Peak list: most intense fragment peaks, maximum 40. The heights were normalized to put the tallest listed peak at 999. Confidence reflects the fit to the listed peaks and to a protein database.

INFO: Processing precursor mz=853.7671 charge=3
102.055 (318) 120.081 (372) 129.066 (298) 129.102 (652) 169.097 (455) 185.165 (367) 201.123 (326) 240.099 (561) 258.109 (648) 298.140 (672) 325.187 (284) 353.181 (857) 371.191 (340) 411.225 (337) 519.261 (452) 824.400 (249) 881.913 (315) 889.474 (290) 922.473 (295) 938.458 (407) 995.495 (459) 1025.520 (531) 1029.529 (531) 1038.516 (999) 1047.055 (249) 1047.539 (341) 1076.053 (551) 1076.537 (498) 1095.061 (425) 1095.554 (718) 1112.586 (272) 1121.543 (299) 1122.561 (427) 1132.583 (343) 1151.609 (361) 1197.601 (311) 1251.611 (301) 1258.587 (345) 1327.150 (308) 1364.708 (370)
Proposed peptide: EQLLSLLDIFEHTASDLEETQK
Confidence in the match: 90%
Theoretical neutral mass: 2558.2752 Da; Error: +1.7 ppm; Intensity explained: 46%; Bond coverage: 8 of 21; Organism: Akkermansia muciniphila
Peak labels:
mz,ion
102.055,a1
120.081,immonium F
129.102,y1-18
240.099,b2-18
258.109,b2
353.181,b3-18
371.191,b3
824.400,y14^2+
881.913,y15^2+
938.458,y16^2+
1038.516,y18^2+
1095.061,y19^2+
1095.554,y19^2+ isotope
1121.543,y10
1151.609,y20^2+
1258.587,y11

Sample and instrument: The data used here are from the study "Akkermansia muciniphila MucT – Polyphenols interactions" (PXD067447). The sample was obtained from Akkermansia muciniphila ATCC BAA-835. Digestion was done with trypsin. MS2 spectra: HCD, acquired on Orbitrap Exploris 480.